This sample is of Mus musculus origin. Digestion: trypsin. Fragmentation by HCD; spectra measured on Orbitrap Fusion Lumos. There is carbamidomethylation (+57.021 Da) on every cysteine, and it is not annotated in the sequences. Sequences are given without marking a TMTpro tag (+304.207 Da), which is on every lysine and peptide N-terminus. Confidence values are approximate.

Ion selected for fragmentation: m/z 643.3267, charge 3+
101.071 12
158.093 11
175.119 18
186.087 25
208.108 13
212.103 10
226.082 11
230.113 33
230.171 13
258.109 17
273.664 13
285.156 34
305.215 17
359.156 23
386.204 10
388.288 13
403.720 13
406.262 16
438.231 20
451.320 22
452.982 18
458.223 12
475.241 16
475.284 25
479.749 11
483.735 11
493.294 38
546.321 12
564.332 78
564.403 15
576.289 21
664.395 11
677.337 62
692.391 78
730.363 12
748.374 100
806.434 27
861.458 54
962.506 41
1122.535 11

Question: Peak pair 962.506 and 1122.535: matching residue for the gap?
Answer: Observed difference: 160.029. Matching residue: cysteine (C) with carbamidomethylation. Residue mass: 160.031.

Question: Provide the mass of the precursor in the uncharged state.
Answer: M = (m/z − 1.00728) × 3 = 1926.958 Da.

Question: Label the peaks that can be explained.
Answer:
mz,ion
175.119,y1 +R
475.241,y3 +WN
576.289,y4 +T
677.337,y5 +T
748.374,y6 +A
861.458,y7 +L
962.506,y8 +T
1122.535,y9 +C
406.262,b1 +T
493.294,b2 +S
564.332,b3 +A
692.391,b4 +Q
806.434,b5 +N
158.093,y1-17
730.363,y6-18
475.284,b2-18
546.321,b3-18
664.395,a4
101.071,immonium Q
305.215,whole tag

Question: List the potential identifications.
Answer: TSAQNCTLATTWNR
Assignment confidence: very high

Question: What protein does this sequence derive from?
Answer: Large ribosomal subunit protein mL37 (Mrpl37, Q921S7), residues 202 to 215.